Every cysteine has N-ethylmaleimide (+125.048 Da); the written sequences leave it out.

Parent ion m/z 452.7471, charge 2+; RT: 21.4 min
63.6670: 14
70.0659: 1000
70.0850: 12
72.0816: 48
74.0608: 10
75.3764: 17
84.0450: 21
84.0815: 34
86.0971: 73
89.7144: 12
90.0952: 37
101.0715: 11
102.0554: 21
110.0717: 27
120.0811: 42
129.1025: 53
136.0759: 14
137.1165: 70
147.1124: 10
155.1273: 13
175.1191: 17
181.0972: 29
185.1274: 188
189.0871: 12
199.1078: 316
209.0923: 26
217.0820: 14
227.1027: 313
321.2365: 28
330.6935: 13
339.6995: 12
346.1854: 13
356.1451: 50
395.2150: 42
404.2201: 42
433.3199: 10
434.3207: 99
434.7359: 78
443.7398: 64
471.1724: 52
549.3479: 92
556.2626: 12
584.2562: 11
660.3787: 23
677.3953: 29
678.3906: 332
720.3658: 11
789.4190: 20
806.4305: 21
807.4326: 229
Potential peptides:
  PEEDLR[Label:13C(6)15N(4)]K[Label:13C(6)15N(2)] - 75%
Observed mass: 903.480 Da
Peak labels: imm P = 70.0659; imm E-H2O = 84.0450; imm L/I = 86.0971; imm E = 102.0554; y1-H2O = 137.1165; y1 = 155.1273; a2 = 199.1078; b2-H2O = 209.0923; b2 = 227.1027; y2 = 321.2365; y5-H2O^2 = 330.6935; y5^2 = 339.6995; b3 = 356.1451; y6-H2O^2 = 395.2150; y6^2 = 404.2201; y3 = 434.3207; precursor-H2O^2 = 443.7398; b4 = 471.1724; y4 = 549.3479; a5 = 556.2626; b5 = 584.2562; y5-H2O = 660.3787; y5 = 678.3906; y6-H2O = 789.4190; y6 = 807.4326

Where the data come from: Sample from Drosophila melanogaster. The peptides come from proteins digested with trypsin. Instrument and fragmentation method: Q Exactive Plus, HCD.